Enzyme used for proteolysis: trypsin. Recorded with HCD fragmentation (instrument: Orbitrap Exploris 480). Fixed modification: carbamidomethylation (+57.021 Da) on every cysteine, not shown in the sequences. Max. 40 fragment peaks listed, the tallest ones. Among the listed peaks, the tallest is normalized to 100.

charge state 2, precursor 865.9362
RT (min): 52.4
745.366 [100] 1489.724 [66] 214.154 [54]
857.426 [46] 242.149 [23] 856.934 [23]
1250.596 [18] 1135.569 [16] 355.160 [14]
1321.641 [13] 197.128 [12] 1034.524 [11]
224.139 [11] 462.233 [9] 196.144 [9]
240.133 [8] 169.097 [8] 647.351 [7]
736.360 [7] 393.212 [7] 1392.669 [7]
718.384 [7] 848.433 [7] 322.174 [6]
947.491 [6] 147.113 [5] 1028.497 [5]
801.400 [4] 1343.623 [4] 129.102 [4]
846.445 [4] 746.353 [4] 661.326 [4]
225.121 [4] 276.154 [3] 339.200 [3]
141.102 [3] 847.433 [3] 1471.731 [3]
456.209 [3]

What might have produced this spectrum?
QLPAADTSTQAGKWEK (0.99)

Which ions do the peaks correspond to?
129.102 → y1-H2O
141.102 → internal PA-CO
147.113 → y1
169.097 → internal PA
214.154 → a2
224.139 → b2-H2O
225.121 → b2-NH3
240.133 → internal PAA
242.149 → b2
276.154 → y2
322.174 → b3-NH3
339.200 → b3
355.160 → internal PAAD
393.212 → b4-NH3
456.209 → internal PAADT
462.233 → y3
647.351 → y5
661.326 → y12 2+
718.384 → y6
736.360 → y14-H2O 2+
745.366 → y14 2+
846.445 → y7
856.934 → parent-H2O 2+
857.426 → parent-NH3 2+
947.491 → y8
1034.524 → y9
1135.569 → y10
1250.596 → y11
1321.641 → y12
1392.669 → y13
1489.724 → y14